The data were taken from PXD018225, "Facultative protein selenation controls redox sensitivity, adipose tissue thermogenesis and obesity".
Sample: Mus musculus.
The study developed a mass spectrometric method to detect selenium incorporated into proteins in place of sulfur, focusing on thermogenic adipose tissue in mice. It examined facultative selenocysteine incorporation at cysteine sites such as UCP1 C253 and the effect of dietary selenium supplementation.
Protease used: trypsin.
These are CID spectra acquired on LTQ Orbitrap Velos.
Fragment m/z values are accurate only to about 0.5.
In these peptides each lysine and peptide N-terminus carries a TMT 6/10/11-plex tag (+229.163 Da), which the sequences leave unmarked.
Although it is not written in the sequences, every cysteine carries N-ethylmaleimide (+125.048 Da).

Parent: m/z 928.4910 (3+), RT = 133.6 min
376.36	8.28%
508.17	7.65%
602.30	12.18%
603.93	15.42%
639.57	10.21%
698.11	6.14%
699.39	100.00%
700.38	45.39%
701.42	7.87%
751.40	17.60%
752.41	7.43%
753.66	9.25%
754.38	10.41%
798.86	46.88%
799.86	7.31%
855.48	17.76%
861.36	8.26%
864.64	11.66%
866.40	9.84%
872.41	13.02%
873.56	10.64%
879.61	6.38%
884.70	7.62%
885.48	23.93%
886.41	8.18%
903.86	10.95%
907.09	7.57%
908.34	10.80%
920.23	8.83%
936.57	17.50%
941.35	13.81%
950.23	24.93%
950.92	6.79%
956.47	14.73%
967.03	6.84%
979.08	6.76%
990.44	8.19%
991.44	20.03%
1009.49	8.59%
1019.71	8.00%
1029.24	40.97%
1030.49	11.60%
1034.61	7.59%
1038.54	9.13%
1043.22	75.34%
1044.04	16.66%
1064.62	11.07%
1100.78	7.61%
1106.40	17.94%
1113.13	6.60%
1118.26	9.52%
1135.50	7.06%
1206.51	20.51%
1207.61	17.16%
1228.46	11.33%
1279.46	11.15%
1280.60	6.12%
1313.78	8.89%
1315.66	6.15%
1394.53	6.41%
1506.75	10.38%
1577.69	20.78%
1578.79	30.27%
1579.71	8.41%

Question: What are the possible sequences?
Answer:
#1 VVSLEDFMENLAPSHWPPEK (confidence 0.99)

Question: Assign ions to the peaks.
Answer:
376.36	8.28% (y1)
508.17	7.65% (unassigned)
602.30	12.18% (y3)
603.93	15.42% (y8++)
639.57	10.21% (y9++)
698.11	6.14% (unassigned)
699.39	100.00% (y4)
700.38	45.39% (y4 13C)
701.42	7.87% (unassigned)
751.40	17.60% (unassigned)
752.41	7.43% (unassigned)
753.66	9.25% (unassigned)
754.38	10.41% (b11++)
798.86	46.88% (unassigned)
799.86	7.31% (unassigned)
855.48	17.76% (unassigned)
861.36	8.26% (unassigned)
864.64	11.66% (unassigned)
866.40	9.84% (unassigned)
872.41	13.02% (b6)
873.56	10.64% (unassigned)
879.61	6.38% (unassigned)
884.70	7.62% (unassigned)
885.48	23.93% (y5)
886.41	8.18% (y5 13C)
903.86	10.95% (unassigned)
907.09	7.57% (unassigned)
908.34	10.80% (unassigned)
920.23	8.83% (unassigned)
936.57	17.50% (unassigned)
941.35	13.81% (unassigned)
950.23	24.93% (b15++)
950.92	6.79% (unassigned)
956.47	14.73% (y14++)
967.03	6.84% (unassigned)
979.08	6.76% (unassigned)
990.44	8.19% (unassigned)
991.44	20.03% (unassigned)
1009.49	8.59% (unassigned)
1019.71	8.00% (unassigned)
1029.24	40.97% (unassigned)
1030.49	11.60% (unassigned)
1034.61	7.59% (unassigned)
1038.54	9.13% (unassigned)
1043.22	75.34% (b16++)
1044.04	16.66% (unassigned)
1064.62	11.07% (unassigned)
1100.78	7.61% (unassigned)
1106.40	17.94% (unassigned)
1113.13	6.60% (unassigned)
1118.26	9.52% (unassigned)
1135.50	7.06% (y17++)
1206.51	20.51% (y8)
1207.61	17.16% (y8 13C)
1228.46	11.33% (y19++)
1279.46	11.15% (b9)
1280.60	6.12% (b9 13C)
1313.78	8.89% (unassigned)
1315.66	6.15% (unassigned)
1394.53	6.41% (unassigned)
1506.75	10.38% (b11)
1577.69	20.78% (b12)
1578.79	30.27% (unassigned)
1579.71	8.41% (unassigned)

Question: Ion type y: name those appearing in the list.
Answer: y1, y3, y4, y5, y8, y9, y14, y17 and y19.

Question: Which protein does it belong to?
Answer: GDP-fucose protein O-fucosyltransferase 1 (Pofut1, Q91ZW2), residues 107 to 126.

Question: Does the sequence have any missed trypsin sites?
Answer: There are none.